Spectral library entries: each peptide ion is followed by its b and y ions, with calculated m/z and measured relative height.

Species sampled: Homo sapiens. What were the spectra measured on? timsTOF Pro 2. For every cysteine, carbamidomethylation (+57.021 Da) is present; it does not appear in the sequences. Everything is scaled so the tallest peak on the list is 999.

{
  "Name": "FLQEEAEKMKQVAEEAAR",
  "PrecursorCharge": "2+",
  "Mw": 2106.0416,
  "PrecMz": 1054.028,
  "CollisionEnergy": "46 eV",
  "peaks": {"446.236": [999, "y4+"], "518.261": [980, "b4+"], "718.341": [961, "b6+"], "575.278": [698, "y5+"], "1106.519": [584, "b9+"], "1132.578": [226, "y10+"], "873.442": [207, "y8+"], "745.384": [189, "y7+"], "1001.537": [189, "y9+"], "1461.741": [189, "b12+"]}
}

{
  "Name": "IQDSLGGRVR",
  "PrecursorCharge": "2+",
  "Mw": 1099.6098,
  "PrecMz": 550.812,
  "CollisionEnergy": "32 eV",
  "peaks": {"544.331": [999, "y5+"], "242.150": [785, "b2+"], "987.533": [725, "y9+"], "859.474": [500, "y8+"], "657.415": [488, "y6+"], "744.448": [488, "y7+"], "274.187": [297, "y2+"], "827.437": [274, "b8+"]}
}

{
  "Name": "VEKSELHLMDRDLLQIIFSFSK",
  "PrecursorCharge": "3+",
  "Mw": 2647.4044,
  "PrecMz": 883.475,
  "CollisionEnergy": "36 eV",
  "peaks": {"1038.569": [999, "y17++"], "573.288": [983, "b5+"], "669.845": [953, "b11++"], "1067.555": [876, "b9+"], "1210.654": [676, "y20++"], "727.359": [615, "b12++"], "961.014": [599, "b16++"], "615.314": [538, "y5+"], "913.498": [522, "y15++"], "728.398": [507, "y6+"], "904.472": [461, "b15++"], "444.245": [400, "b4+"], "1017.556": [369, "b17++"], "1134.606": [369, "b19++"], "1195.708": [369, "y10+"], "823.431": [353, "b7+"], "1251.657": [184, "b21++"], "856.956": [154, "y14++"], "936.515": [154, "b8+"], "1103.090": [154, "y18++"], "1146.606": [154, "y19++"]}
}

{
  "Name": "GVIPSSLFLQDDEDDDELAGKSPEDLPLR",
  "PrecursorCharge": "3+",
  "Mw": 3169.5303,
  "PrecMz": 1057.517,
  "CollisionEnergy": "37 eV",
  "peaks": {"367.234": [999, "b4+"], "1185.551": [827, "y21++"], "827.918": [749, "y15++"], "839.462": [640, "y7+"], "527.798": [624, "y9++"], "1259.085": [593, "y22++"], "1451.185": [562, "y26++"], "1157.620": [531, "b11+"], "498.340": [453, "y4+"], "654.382": [421, "b7+"], "712.891": [406, "y13++"], "1402.659": [406, "y25++"], "541.298": [390, "b6+"], "926.494": [375, "y8+"], "914.535": [328, "b9+"], "1064.979": [312, "y19++"], "1129.009": [187, "y20++"], "613.367": [172, "y5+"], "1042.593": [156, "b10+"]}
}

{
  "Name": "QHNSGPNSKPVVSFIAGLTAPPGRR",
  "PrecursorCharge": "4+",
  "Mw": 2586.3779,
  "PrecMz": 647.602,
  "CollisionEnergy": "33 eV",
  "peaks": {"819.478": [999, "y16++"], "883.525": [598, "y17++"], "498.291": [577, "y10++"], "671.883": [536, "y13++"], "582.347": [474, "y5+"], "628.367": [391, "y12++"], "721.417": [371, "y14++"], "524.221": [350, "b5+"], "467.200": [288, "b4+"], "266.125": [247, "b2+"], "770.952": [247, "y15++"], "653.384": [237, "y6+"], "924.537": [237, "y9+"], "822.349": [113, "b8+"], "927.041": [113, "y18++"]}
}

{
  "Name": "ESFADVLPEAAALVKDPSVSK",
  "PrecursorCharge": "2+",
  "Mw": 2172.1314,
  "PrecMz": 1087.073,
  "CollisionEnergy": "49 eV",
  "peaks": {"649.283": [999, "b6+"], "517.298": [841, "y5+"], "550.214": [605, "b5+"], "632.325": [381, "y6+"], "760.420": [329, "y7+"], "1524.863": [302, "y15+"], "1411.779": [289, "y14+"], "1130.536": [263, "b11+"], "762.367": [158, "b7+"], "1185.684": [145, "y12+"]}
}

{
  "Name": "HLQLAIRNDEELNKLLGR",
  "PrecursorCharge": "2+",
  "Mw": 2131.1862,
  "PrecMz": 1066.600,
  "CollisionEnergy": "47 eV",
  "peaks": {"563.330": [999, "b5+"], "1061.585": [796, "b9+"], "458.309": [407, "y4+"], "492.293": [389, "b4+"], "379.209": [240, "b3+"], "586.404": [204, "y5+"], "813.531": [204, "y7+"], "946.558": [204, "b8+"]}
}

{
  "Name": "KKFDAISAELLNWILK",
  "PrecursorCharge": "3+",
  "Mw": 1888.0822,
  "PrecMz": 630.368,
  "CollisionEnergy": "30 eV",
  "peaks": {"593.845": [999, "y10++"], "990.525": [563, "b9+"], "1186.683": [563, "y10+"], "495.766": [527, "b9++"], "703.414": [527, "b6+"], "519.293": [472, "b4+"], "450.289": [463, "y7++"], "790.446": [454, "b7+"], "673.403": [409, "y5+"], "786.487": [318, "y6+"], "815.454": [318, "b14++"], "1103.609": [263, "b10+"], "590.330": [245, "b5+"], "373.281": [218, "y3+"], "559.360": [200, "y4+"], "899.571": [109, "y7+"], "257.197": [100, "b2+"], "1028.614": [100, "y8+"], "552.308": [91, "b10++"]}
}

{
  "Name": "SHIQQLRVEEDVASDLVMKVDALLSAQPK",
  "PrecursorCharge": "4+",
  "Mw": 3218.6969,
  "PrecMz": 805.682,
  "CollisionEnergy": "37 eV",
  "peaks": {"338.182": [999, "b3+"], "910.961": [964, "b16++"], "530.293": [804, "y5+"], "244.166": [609, "y2+"], "756.945": [586, "y14++"], "717.870": [562, "b12++"], "1129.583": [505, "y21++"], "225.098": [482, "b2+"], "432.246": [471, "b7++"], "443.261": [448, "y4+"], "854.418": [402, "b15++"], "1026.015": [344, "b18++"], "943.027": [321, "y18++"], "668.336": [310, "b11++"], "610.823": [299, "b10++"], "1169.689": [299, "y11+"], "827.499": [287, "y8+"], "1399.798": [287, "y13+"], "372.224": [264, "y3+"], "585.348": [264, "y11++"], "942.525": [264, "y9+"], "700.403": [253, "y13++"], "1041.594": [230, "y10+"], "756.461": [161, "y7+"], "466.241": [115, "b4+"], "1289.171": [115, "b23++"]}
}

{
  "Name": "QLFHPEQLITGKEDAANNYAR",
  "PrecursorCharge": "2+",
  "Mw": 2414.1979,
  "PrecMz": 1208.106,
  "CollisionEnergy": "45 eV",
  "peaks": {"1208.565": [999, "y11+"], "526.277": [625, "b4+"], "637.305": [458, "y5+"], "1023.449": [318, "y9+"], "779.379": [243, "y7+"], "752.373": [205, "b6+"], "1663.840": [205, "y15+"]}
}

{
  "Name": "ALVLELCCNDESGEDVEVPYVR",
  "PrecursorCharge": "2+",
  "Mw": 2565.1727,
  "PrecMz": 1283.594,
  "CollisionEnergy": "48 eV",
  "peaks": {"534.303": [999, "y4+"], "762.414": [551, "y6+"], "633.372": [417, "y5+"], "861.483": [370, "y7+"], "1461.635": [330, "b13+"], "526.324": [315, "b5+"], "1317.581": [252, "b11+"], "799.438": [87, "b7+"], "959.469": [79, "b8+"], "976.510": [79, "y8+"], "1249.606": [79, "y11+"]}
}

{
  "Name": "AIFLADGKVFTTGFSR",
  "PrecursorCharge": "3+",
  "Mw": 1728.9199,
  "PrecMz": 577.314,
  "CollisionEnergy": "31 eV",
  "peaks": {"815.405": [999, "y7+"], "332.197": [749, "b3+"], "185.128": [662, "b2+"], "550.298": [608, "y10++"], "466.241": [478, "y4+"], "914.473": [456, "y8+"], "567.289": [445, "y5+"], "773.407": [337, "y14++"], "668.336": [293, "y6+"], "688.366": [109, "b7+"]}
}

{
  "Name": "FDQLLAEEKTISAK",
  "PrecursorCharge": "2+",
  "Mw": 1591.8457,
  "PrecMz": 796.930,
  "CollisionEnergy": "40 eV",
  "peaks": {"391.161": [999, "b3+"], "976.531": [301, "y9+"], "1089.615": [194, "y10+"], "519.314": [188, "y5+"], "504.245": [182, "b4+"], "776.451": [182, "y7+"], "617.329": [134, "b5+"], "263.103": [131, "b2+"], "647.409": [131, "y6+"], "218.150": [122, "y2+"], "305.182": [119, "y3+"], "905.494": [119, "y8+"], "418.266": [110, "y4+"], "1202.699": [107, "y11+"], "946.452": [72, "b8+"], "817.409": [66, "b7+"], "1288.678": [66, "b11+"], "1175.594": [63, "b10+"], "1330.758": [33, "y12+"], "688.366": [30, "b6+"]}
}

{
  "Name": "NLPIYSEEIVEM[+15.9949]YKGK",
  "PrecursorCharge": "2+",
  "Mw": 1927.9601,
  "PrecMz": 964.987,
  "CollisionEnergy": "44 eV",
  "peaks": {"688.366": [999, "b6+"], "325.187": [925, "b3+"], "870.439": [500, "y7+"], "1604.788": [481, "y13+"], "438.271": [444, "b4+"], "1328.640": [222, "y11+"], "771.371": [204, "y6+"], "1158.604": [204, "b10+"]}
}